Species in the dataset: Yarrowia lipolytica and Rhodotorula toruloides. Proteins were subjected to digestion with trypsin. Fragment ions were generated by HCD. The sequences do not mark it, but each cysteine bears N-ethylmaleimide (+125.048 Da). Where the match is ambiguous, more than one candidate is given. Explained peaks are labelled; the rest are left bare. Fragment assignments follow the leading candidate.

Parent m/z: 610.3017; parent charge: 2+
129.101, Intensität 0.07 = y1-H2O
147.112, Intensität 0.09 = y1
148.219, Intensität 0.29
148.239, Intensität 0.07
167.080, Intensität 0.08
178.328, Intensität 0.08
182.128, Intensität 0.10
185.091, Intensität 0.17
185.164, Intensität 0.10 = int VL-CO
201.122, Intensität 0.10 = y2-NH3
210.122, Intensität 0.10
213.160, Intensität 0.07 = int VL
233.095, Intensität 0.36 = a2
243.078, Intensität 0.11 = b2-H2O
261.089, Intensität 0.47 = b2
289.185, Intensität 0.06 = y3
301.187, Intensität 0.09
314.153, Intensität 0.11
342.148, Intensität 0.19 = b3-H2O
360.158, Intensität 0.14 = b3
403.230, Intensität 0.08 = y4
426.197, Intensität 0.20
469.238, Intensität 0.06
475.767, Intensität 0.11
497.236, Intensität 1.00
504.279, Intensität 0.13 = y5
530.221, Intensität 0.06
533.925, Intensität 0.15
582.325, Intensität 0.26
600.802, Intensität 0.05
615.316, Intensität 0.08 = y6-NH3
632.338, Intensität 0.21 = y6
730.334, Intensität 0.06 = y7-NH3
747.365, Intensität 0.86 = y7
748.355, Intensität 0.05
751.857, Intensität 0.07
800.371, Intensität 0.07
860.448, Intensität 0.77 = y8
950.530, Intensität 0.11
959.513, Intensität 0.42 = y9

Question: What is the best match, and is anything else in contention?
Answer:
  EMVLDQTNAAK: confident, 99%

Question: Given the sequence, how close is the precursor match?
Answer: theoretical_mz=610.3030; error=-2.1 ppm.